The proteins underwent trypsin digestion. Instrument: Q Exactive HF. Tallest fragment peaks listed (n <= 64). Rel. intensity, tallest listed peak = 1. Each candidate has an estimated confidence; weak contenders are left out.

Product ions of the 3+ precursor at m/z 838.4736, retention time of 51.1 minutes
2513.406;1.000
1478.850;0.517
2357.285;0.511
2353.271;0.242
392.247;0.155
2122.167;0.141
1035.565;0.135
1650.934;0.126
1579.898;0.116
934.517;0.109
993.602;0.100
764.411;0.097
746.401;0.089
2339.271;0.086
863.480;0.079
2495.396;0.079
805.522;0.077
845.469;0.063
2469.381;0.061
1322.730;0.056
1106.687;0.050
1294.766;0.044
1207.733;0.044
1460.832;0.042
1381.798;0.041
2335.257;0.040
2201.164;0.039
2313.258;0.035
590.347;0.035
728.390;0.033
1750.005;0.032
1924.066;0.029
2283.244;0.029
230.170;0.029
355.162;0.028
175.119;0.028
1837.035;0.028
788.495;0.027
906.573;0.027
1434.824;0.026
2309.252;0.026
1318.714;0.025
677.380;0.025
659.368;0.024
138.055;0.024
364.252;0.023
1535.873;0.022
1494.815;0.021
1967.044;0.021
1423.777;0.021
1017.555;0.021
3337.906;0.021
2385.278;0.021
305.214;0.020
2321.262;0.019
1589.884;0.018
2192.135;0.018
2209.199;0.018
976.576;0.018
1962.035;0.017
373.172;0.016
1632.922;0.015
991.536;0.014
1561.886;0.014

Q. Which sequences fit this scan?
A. (tmtpro)-SPTSSVATPSSTISTPTK(tmtpro)R - 0.99

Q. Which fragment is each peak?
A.
175.119,y1
805.522,y4
906.573,y5
993.602,y6
1106.687,y7
1207.733,y8
1294.766,y9
1381.798,y10
1478.850,y11
1579.898,y12
1650.934,y13
1750.005,y14
1837.035,y15
1924.066,y16
2122.167,y18
392.247,b1
590.347,b3
677.380,b4
764.411,b5
863.480,b6
934.517,b7
1035.565,b8
788.495,y4-NH3
976.576,y6-NH3
1460.832,y11-H2O
1561.886,y12-H2O
1632.922,y13-H2O
659.368,b4-H2O
746.401,b5-H2O
845.469,b6-H2O
1017.555,b8-H2O
364.252,a1
2513.406,precursor
373.172,int. PTSS
305.214,cleaved tag

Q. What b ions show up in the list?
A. b1, b3, b4, b5, b6, b7 and b8.